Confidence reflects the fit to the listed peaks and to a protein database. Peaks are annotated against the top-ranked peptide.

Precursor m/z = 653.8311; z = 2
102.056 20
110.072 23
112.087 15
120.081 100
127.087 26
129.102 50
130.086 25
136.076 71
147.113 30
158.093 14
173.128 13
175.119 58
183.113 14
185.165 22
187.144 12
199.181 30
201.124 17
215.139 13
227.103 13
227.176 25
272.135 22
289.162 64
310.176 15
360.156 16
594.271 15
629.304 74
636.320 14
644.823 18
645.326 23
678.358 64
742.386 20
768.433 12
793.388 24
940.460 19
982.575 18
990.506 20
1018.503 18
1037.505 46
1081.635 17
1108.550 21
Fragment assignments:
| m/z | ion |
|---|---|
| 175.119 | y1+ |
| 289.162 | y2+ |
| 678.358 | y5+ |
| 793.388 | y6+ |
| 940.460 | y7+ |
| 1037.505 | y8+ |
| 1108.550 | y9+ |
| 629.304 | b5+ |
| 742.386 | b6+ |
| 1018.503 | b8+ |
| 158.093 | y1-NH3+ |
| 272.135 | y2-NH3+ |
| 990.506 | a8+ |
| 644.823 | prec-H2O++ |
| 645.326 | prec-NH3++ |
| 360.156 | internal PFD |
| 102.056 | Imm-E |
| 112.087 | Imm-R-NH3 |
| 120.081 | Imm-F |
Candidate sequences:
- [Acetyl]-RAPFDLFENR [0.99]
Precursor error: +0.8 ppm
Explained intensity: 58%
Backbone bonds with an ion: 8 of 9
Protein: Heat shock protein HSP 90-alpha (HSP90AA1, P07900)
Neutral mass: 1305.648 Da
Order taken from the database: F7-E8

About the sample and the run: Source species: Homo sapiens. Protein cleavage by trypsin. Fragmentation: HCD.